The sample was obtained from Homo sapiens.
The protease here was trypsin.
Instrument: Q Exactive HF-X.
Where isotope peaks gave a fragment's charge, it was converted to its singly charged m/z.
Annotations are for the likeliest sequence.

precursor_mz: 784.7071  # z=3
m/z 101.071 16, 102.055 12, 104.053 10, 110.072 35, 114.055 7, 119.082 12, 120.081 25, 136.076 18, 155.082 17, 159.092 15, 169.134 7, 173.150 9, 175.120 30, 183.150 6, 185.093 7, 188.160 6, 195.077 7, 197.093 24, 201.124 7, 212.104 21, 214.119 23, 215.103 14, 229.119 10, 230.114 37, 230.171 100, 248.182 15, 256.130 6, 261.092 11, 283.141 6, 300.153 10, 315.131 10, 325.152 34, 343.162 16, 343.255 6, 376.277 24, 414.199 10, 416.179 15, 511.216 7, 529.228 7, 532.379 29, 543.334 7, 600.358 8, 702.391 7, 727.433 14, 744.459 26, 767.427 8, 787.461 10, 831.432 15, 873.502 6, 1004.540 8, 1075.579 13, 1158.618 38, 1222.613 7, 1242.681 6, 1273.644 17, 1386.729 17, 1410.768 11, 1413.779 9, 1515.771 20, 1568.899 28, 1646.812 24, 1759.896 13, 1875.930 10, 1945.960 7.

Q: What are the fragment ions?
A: immonium Q 101.07; immonium E 102.06; immonium M 104.05; b1 114.06; b2-H2O 197.09; b2 215.10; whole tag 230.17; internal QAD 315.13; b3-H2O 325.15; b3 343.16; y1 376.28; b4 414.20; internal TQAD 416.18; b5-H2O 511.22; b5 529.23; y2 532.38; y4-NH3 727.43; y4 744.46; y5 873.50; y6 1004.54; y7 1075.58; y8-CH4SO 1158.62; y8 1222.61; y9-CH4SO 1273.64; y10-CH4SO 1386.73; y11-CH4SO 1515.77; y12-CH4SO 1646.81; y13-CH4SO 1759.90; y15-CH4SO 1945.96

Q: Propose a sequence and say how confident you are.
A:
1. [Acetyl]-ATQADLMELDM[Oxidation]AMEPDRK[TMT6plex] (confidence 0.85)
2. [Acetyl]-ATQADLM[Oxidation]ELDMAMEPDRK[TMT6plex] (confidence 0.15)
Positional isomers that this scan does not fully resolve.

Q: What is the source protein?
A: Catenin beta-1 (CTNNB1, P35222), residues 2 to 19.

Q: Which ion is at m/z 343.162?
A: m/z 343.162 is assigned as b3, that is, the first 3 residues (ATQ), charge 1+.

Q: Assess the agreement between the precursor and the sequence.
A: The theoretical m/z is 784.7076, which gives an error of -0.7 ppm.

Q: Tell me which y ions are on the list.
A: y1, y2, y4, y5, y6, y7 and y8.